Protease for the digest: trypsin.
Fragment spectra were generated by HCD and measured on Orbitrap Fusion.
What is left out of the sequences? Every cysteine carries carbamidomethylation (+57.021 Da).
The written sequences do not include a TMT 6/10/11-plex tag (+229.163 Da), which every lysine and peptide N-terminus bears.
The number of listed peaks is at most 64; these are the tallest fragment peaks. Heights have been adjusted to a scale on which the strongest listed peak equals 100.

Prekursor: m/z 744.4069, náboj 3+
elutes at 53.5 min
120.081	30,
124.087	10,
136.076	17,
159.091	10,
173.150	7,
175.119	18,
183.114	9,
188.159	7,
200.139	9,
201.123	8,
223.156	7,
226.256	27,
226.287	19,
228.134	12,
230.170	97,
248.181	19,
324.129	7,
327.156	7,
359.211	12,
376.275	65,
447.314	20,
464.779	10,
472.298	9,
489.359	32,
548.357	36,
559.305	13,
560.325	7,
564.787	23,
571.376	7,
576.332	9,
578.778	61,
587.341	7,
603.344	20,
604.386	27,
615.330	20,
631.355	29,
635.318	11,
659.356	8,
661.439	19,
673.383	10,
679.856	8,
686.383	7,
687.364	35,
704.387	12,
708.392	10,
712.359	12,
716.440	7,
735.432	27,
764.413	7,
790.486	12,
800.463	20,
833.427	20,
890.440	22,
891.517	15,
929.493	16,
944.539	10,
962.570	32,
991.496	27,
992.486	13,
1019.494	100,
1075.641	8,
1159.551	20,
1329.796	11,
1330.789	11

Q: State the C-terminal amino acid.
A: Lysine (K).

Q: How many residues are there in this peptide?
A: The peptide has 16 residues.

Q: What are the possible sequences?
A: ELMTEGEHIATEITAK 99%

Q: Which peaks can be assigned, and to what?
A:
* 376.275 = y1 +K
* 447.314 = y2 +A
* 548.357 = y3 +T
* 661.439 = y4 +I
* 790.486 = y5 +E
* 962.570 = y7 +AT
* 1075.641 = y8 +I
* 764.413 = y12²⁺
* 359.211 = b1 +E
* 472.298 = b2 +L
* 603.344 = b3 +M
* 704.387 = b4 +T
* 833.427 = b5 +E
* 890.440 = b6 +G
* 1019.494 = b7 +E
* 578.778 = b8²⁺ +H
* 635.318 = b9²⁺ +I
* 686.383 = b4-H2O
* 712.359 = b11-H2O²⁺
* 991.496 = a7
* 324.129 = internal GEH
* 230.170 = whole tag

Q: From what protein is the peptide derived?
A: Rho GTPase-activating protein 5 (ARHGAP5, Q13017), residues 899 to 914.

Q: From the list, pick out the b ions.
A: b1, b2, b3, b4, b5, b6, b7, b8 and b9.

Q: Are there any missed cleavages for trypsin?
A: None present.